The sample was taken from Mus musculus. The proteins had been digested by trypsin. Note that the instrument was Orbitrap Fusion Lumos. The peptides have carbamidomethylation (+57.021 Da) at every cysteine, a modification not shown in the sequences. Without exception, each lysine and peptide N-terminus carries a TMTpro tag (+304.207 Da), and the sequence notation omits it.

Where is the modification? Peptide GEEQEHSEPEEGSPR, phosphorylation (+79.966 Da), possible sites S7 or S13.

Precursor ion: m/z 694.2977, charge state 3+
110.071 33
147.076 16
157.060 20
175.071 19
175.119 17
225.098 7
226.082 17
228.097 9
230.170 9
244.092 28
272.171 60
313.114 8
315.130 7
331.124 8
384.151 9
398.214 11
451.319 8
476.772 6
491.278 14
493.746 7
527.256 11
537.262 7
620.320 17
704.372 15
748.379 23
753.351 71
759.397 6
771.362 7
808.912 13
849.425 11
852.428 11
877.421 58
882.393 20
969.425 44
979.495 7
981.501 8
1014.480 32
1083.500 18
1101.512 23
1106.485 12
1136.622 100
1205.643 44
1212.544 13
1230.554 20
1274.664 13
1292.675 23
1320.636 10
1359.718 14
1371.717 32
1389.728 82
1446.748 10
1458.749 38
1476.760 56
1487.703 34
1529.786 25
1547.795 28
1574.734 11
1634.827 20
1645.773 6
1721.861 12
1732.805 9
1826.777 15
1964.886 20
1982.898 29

b7 at 1101.512 and b8 at 1230.554 can be explained by S13 but not by S7. S13 bears the modification, and the peptide is GEEQEHSEPEEGS(ph)PR.

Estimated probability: 99%
Interpreted peaks: 175.12: y1, 272.17: y2, 491.28: b2, 620.32: b3, 748.38: b4, 877.42: b5, 1014.48: b6, 1101.51: b7, 1230.55: b8, 398.21: y4-H3PO4, 527.26: y5-H3PO4, 753.35: y7-H3PO4, 882.39: y8-H3PO4, 969.43: y9-H3PO4, 1106.49: y10-H3PO4, 1083.50: b7-H2O, 1212.54: b8-H2O, 849.43: a5, 110.07: imm H